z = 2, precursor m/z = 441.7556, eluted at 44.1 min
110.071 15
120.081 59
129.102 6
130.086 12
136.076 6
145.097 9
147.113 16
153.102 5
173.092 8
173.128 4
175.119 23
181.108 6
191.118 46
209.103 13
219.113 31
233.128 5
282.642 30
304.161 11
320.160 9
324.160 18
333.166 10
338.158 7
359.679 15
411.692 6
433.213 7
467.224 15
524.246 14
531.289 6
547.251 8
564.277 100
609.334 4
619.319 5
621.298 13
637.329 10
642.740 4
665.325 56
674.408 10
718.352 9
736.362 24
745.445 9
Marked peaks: 147.113 (y1 +K), 674.408 (y6), 745.445 (y7 +A), 209.103 (b2 +HA), 524.246 (b5 +SLD), 637.329 (b6 +L), 129.102 (y1-H2O), 130.086 (y1-NH3), 619.319 (b6-H2O), 181.108 (a2), 609.334 (a6), 110.071 (imm. H)
Potential peptides:
#1 HASLDLVK: 0.99
Molecular formula: C39H67N11O12
Monoisotopic mass: 881.4971 Da
Matched intensity: 18%
Backbone bonds with an ion: 5 of 7
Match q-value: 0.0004
Protein's organism: Chlamydomonas reinhardtii
Order not fixed by the main ion series: S3-D5

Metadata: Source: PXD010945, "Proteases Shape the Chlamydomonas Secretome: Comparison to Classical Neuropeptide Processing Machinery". The specimen is from Chlamydomonas reinhardtii. Soluble mating secretome separated by SDS-PAGE, gel slices in-gel digested with trypsin; nanoUPLC C18 reversed-phase, 3-35% acetonitrile gradient, Orbitrap Fusion DDA; Mascot search. Digestion: trypsin. The data come from Orbitrap Fusion.